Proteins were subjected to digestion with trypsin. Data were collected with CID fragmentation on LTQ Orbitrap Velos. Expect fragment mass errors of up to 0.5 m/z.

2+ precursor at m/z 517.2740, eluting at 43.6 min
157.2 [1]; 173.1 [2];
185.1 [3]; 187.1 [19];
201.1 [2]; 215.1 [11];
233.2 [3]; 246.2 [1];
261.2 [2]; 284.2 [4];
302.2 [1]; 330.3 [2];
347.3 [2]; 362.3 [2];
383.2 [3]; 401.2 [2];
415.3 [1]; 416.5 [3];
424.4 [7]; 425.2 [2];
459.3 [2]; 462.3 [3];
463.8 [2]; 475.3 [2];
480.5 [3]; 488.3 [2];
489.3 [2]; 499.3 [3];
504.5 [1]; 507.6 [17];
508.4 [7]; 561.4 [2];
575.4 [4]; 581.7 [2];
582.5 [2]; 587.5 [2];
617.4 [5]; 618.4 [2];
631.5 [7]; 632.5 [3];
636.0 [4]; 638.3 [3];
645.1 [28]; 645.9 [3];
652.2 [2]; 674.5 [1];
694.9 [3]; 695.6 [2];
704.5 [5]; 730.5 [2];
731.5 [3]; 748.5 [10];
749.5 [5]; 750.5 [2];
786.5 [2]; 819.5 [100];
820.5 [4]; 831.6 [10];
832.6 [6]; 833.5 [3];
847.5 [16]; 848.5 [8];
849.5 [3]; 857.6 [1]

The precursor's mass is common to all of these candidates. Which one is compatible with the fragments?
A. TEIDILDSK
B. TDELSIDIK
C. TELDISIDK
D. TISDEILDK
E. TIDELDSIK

E = TIDELDSIK.

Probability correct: 0.99
Identified fragments: a2+ (187.1); b2+ (215.1); y4+ (462.3); y5+ (575.4); y6+ (704.5); y7+ (819.5); y7+ isotope (820.5)